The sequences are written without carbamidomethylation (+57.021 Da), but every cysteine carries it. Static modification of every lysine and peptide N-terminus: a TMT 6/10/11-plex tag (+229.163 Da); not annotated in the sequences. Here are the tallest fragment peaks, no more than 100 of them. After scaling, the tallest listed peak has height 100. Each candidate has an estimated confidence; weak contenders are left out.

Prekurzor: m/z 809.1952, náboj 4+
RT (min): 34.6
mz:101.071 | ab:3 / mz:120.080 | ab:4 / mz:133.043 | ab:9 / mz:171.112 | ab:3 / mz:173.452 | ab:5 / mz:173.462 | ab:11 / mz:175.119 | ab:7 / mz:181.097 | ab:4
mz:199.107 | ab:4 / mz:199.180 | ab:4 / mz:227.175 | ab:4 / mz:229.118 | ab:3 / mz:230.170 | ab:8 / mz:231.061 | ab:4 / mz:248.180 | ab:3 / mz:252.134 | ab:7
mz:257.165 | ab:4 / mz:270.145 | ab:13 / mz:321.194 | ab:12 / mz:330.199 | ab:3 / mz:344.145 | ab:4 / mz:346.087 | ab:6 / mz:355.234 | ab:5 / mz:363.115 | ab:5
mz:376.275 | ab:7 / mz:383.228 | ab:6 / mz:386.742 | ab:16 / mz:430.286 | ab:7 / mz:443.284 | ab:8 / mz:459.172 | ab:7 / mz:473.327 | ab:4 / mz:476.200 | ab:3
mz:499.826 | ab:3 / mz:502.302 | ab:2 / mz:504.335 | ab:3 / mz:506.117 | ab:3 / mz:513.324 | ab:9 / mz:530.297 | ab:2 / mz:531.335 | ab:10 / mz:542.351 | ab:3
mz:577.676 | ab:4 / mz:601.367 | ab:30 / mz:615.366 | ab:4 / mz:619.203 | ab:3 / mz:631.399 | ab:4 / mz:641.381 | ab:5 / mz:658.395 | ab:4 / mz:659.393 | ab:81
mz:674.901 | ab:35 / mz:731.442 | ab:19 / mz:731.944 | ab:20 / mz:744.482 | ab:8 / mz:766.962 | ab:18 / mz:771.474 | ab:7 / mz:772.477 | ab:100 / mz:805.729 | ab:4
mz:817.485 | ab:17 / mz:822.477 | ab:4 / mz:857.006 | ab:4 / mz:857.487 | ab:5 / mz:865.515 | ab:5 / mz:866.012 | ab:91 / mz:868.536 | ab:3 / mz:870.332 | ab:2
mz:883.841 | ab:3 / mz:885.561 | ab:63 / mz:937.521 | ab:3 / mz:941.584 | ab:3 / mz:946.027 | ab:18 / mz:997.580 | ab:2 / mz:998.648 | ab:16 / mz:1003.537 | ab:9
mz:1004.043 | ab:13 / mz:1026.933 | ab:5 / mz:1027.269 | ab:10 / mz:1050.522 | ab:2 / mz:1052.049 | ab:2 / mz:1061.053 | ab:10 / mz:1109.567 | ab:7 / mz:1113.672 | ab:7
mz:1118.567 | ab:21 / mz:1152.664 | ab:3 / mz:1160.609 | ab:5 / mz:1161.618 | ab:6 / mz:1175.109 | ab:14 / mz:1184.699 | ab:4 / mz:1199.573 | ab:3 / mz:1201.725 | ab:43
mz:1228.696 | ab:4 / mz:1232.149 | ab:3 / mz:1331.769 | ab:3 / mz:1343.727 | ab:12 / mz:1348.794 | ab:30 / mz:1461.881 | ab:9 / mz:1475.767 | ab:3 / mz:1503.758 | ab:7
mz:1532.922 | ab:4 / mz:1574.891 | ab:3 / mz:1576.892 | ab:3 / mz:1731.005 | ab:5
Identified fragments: 101.07 -> imm(Q), 120.08 -> imm(F), 133.04 -> imm(C(cam)), 171.11 -> int PT-CO, 175.12 -> y1+, 181.10 -> int PT-H2O, 199.11 -> int PT, 199.18 -> int LL-CO, 227.18 -> int LL, 229.12 -> int LD, 230.17 -> tag ion, 231.06 -> int DD, 252.13 -> int PTA-H2O, 270.15 -> int PTA, 344.15 -> int LDD, 346.09 -> int DDD, 355.23 -> int QLL, 383.23 -> int PTAI, 430.29 -> b2+, 459.17 -> int LDDD, 506.12 -> int DDDC, 513.32 -> b3-H2O+, 530.30 -> int PTAIF, 531.34 -> b3+, 542.35 -> int PSK, 577.68 -> y13+++, 601.37 -> y8++, 631.40 -> a4+, 641.38 -> b4-H2O+, 659.39 -> b4+, 674.90 -> y9++, 731.44 -> y10++, 731.94 -> y10++ 13C, 744.48 -> a5+, 766.96 -> y11++, 772.48 -> b5+, 817.49 -> y12++, 857.01 -> y13-H2O++, 866.01 -> y13++, 868.54 -> b6-NH3+, 885.56 -> b6+, 937.52 -> y14-NH3++, 946.03 -> y14++, 998.65 -> b7+, 1003.54 -> y15++, 1004.04 -> y15++ 13C, 1052.05 -> y16-H2O++, 1061.05 -> y16++, 1109.57 -> y17-H2O++, 1113.67 -> b8+, 1118.57 -> y17++, 1175.11 -> y18++, 1184.70 -> y8-NH3+, 1201.73 -> y8+, 1228.70 -> b9+, 1331.77 -> y9-NH3+, 1343.73 -> b10+, 1348.79 -> y9+, 1461.88 -> y10+, 1475.77 -> a11+, 1503.76 -> b11+, 1532.92 -> y11+, 1731.01 -> y13+
ID: SLTQLLLDDDCPTAIFPSKPFLQR
Conf.: 0.99
Next best: none in contention
Molecular formula: C141[13C]8H239N33[15N]2O42S; Precursor error: -1.7 ppm; Explained intensity: 83%; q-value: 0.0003; Measured neutral mass: 3232.752 Da; Order taken from the database: S1-L2, P17-Q23

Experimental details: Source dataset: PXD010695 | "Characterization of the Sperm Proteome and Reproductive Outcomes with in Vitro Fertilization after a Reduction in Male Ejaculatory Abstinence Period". Material from Homo sapiens was analysed. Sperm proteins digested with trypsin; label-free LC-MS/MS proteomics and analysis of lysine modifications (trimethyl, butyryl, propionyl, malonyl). Recorded for this sample: material: sperm from semen; clinical group: normal. The enzyme used for digestion was trypsin. Instrument: Orbitrap Fusion (fragmentation by HCD).